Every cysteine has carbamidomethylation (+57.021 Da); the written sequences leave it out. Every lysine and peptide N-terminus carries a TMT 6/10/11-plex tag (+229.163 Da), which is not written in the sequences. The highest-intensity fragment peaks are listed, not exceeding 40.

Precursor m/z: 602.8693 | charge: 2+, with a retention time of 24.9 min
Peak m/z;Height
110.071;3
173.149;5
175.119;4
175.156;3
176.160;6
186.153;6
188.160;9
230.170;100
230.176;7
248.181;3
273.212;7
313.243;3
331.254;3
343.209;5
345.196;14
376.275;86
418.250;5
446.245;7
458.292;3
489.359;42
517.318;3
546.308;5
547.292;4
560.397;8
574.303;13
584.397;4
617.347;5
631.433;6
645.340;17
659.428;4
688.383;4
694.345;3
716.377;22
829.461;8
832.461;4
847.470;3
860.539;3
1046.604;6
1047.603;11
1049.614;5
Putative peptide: DTQAAIK - near certain
PTMs: only the fixed ones; Elemental formula: C47[13C]8H95N11[15N]2O16; Bonds covered: 6 of 6; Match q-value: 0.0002; Measured neutral mass: 1203.724 Da; Residues the ladder does not order: none
What each peak is:
m/z 376.28: y1
m/z 489.36: y2
m/z 560.40: y3
m/z 631.43: y4
m/z 860.54: y6
m/z 345.20: b1
m/z 446.25: b2
m/z 574.30: b3
m/z 645.34: b4
m/z 716.38: b5
m/z 829.46: b6
m/z 418.25: a2
m/z 546.31: a3
m/z 617.35: a4
m/z 688.38: a5
m/z 230.17: whole tag

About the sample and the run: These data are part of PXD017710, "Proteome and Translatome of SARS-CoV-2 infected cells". The sample under study is from Homo sapiens. Digestion enzyme: trypsin. Acquired on Q Exactive HF with HCD.